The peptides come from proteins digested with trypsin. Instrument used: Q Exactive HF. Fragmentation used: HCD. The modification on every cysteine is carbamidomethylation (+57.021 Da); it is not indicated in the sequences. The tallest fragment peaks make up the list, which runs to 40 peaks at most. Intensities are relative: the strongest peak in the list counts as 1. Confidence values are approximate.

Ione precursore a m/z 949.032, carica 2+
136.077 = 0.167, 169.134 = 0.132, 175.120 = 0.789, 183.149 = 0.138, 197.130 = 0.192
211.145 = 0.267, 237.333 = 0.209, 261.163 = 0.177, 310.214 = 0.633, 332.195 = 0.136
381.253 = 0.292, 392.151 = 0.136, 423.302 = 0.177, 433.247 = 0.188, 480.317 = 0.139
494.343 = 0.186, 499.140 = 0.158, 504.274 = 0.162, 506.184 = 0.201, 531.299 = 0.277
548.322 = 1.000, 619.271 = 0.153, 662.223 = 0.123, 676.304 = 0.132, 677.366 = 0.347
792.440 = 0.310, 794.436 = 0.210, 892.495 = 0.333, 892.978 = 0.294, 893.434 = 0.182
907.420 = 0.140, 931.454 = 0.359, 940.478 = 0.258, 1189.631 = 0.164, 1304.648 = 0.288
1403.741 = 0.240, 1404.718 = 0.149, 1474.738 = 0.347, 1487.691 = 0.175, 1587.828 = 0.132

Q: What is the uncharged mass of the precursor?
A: 1896.049 Da, obtained as 2 × (m/z − 1.00728).

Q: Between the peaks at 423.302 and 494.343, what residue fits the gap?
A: The spacing comes out at 71.041. That corresponds to alanine (A), residue mass 71.037.

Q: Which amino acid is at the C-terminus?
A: Lysine (K).

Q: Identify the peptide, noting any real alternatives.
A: IPVIAVDSDKNQLATANK
Estimated probability: 99%

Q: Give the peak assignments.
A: a2 at 183.149 | b2 at 211.145 | b3 at 310.214 | y3 at 332.195 | int PVIA at 381.253 | b4 at 423.302 | y4 at 433.247 | b5 at 494.343 | y5 at 504.274 | y15++ at 794.436 | y17++ at 892.495 | y11 at 1189.631 | y12 at 1304.648 | y13 at 1403.741 | y14 at 1474.738 | y15 at 1587.828

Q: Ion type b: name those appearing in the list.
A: b2, b3, b4 and b5.

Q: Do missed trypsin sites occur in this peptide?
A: Missed cleavages: 1; C-terminal to K10.